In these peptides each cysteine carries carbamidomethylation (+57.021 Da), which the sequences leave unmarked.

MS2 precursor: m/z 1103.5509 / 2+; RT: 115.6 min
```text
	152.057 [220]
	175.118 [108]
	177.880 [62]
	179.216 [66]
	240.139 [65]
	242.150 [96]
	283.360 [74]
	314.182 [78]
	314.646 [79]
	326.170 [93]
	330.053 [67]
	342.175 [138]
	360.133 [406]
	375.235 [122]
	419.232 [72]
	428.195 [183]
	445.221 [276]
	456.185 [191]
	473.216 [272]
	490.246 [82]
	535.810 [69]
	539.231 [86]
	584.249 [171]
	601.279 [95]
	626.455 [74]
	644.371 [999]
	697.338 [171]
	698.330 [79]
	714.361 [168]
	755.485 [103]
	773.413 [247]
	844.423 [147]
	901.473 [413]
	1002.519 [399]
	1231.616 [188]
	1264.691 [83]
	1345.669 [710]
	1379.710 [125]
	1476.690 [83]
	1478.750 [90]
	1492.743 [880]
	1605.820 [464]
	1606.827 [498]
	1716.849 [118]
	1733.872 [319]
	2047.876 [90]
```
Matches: {"MGGNIQLFNQTTGAEPTASIR": "confident"}
Modifications: none | Formula: C93H152N28O32S | Theoretical neutral mass: 2205.0848 Da | Error: +1.1 ppm | Share of listed intensity explained: 77% | Bond coverage: 12 of 20 | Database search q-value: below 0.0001 | Protein's organism: Staphylococcus aureus
Explained peaks:
644.371	y6
1492.743	y14
1345.669	y13
1606.827	y15 13C
1605.820	y15
901.473	y9
360.133	b4
1002.519	y10
1733.872	y16
445.221	a5
473.216	b5
773.413	y7
456.185	b5-NH3
1231.616	y12
584.249	b6-NH3
697.338	b7-NH3
714.361	b7
342.175	int(GGNI)
375.235	y3
1716.849	y16-NH3
175.118	y1
242.150	int(IQ)
601.279	b6

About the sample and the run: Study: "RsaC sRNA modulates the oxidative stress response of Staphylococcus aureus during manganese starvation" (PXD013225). Taxon: Staphylococcus aureus. The sample: material: cytoplasmic proteins; method: label-free nanoLC-MS/MS. Digestion enzyme: trypsin.